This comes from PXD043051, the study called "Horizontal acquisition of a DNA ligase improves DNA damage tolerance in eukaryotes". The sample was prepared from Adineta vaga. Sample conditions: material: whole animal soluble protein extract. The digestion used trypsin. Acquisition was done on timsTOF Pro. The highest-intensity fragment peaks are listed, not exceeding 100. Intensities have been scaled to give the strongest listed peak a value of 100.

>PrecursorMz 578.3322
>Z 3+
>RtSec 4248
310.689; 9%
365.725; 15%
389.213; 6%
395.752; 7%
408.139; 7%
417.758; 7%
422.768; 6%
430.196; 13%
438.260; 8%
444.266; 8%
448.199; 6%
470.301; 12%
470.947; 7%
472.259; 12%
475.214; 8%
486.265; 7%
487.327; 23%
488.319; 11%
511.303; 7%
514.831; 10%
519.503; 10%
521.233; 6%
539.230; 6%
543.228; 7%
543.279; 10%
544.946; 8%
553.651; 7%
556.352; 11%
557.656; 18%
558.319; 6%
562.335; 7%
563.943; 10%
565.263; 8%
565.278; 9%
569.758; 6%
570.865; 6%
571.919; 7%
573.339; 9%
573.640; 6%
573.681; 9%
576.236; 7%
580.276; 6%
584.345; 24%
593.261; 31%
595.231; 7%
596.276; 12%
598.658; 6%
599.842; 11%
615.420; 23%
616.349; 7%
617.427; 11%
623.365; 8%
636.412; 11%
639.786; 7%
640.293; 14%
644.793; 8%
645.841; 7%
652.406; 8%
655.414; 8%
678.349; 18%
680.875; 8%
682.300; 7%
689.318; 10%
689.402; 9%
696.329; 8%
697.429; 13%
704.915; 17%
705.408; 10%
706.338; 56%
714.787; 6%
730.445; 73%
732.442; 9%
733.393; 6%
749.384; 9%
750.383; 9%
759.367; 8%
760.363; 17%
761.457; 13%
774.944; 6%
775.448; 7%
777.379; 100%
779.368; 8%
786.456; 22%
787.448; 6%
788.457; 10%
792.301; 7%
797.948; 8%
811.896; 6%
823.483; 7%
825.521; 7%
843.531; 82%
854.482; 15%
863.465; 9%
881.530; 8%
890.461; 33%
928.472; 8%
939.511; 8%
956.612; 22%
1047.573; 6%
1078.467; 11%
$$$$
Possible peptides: {"K(+57.02)DEYLALLDKLNIK": "tentative, 60%", "(+57.02)-KDEYLALLDKLNIK": "doubtful, 5%", "other": "doubtful, 35%"}
The doubt is over which residue is modified.
Peak identities for the leading candidate:
- 365.725: y6²⁺
- 408.139: int. DEY
- 430.196: b3
- 470.301: y4-NH3
- 487.327: y4
- 565.263: a4
- 570.865: y10²⁺
- 576.236: b4-NH3
- 593.261: b4
- 615.420: y5
- 652.406: y11²⁺
- 678.349: a5
- 689.318: b5-NH3
- 706.338: b5
- 730.445: y6
- 749.384: a6
- 759.367: b6-H2O
- 760.363: b6-NH3
- 777.379: b6
- 825.521: y7-H2O
- 843.531: y7
- 890.461: b7
- 956.612: y8